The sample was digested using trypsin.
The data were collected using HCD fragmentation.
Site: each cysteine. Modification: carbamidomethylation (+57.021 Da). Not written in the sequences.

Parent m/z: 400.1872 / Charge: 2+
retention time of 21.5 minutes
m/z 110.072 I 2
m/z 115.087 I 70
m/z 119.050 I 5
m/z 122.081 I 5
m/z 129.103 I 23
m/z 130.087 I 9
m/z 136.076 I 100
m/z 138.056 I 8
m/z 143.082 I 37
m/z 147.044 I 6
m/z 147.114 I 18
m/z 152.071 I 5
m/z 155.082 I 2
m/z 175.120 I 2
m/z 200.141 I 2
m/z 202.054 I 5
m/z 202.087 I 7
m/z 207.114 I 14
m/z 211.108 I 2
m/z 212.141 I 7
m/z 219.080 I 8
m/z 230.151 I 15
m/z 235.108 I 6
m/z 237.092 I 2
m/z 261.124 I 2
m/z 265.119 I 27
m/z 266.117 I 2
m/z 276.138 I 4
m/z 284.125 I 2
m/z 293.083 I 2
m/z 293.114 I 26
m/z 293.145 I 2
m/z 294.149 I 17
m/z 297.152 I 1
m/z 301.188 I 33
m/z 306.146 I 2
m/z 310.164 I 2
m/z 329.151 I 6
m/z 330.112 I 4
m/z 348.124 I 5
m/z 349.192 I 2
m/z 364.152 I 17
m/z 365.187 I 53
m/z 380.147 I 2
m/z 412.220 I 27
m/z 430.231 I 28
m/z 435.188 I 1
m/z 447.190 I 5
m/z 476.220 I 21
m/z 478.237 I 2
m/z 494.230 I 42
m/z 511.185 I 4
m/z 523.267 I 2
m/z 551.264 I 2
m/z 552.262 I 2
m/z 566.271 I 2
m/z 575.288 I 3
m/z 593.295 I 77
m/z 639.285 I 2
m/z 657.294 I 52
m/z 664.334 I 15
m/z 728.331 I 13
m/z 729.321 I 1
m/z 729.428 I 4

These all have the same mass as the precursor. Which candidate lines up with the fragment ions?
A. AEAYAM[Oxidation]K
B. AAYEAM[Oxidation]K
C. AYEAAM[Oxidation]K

B, namely AAYEAM[Oxidation]K. The counts of b and y ions that match are 5 for A, 10 for B and 7 for C.

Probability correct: 0.99
Fragment ions: 147.114 is y1, 294.149 is y2, 365.187 is y3, 494.230 is y4, 657.294 is y5, 329.151 is y5²⁺, 728.331 is y6, 143.082 is b2, 306.146 is b3, 435.188 is b4, 129.103 is y1-H2O, 130.087 is y1-NH3, 230.151 is y2-CH4SO, 276.138 is y2-H2O, 301.188 is y3-CH4SO, 430.231 is y4-CH4SO, 476.220 is y4-H2O, 593.295 is y5-CH4SO, 639.285 is y5-H2O, 297.152 is y5-CH4SO²⁺, 664.334 is y6-CH4SO, 115.087 is a2, 207.114 is internal AY-CO, 219.080 is internal AM[Oxidation], 235.108 is internal AY, 265.119 is internal YE-CO, 293.114 is internal YE, 330.112 is internal EAM[Oxidation]-H2O, 348.124 is internal EAM[Oxidation], 364.152 is internal AYE, 511.185 is internal YEAM[Oxidation], 136.076 is immonium Y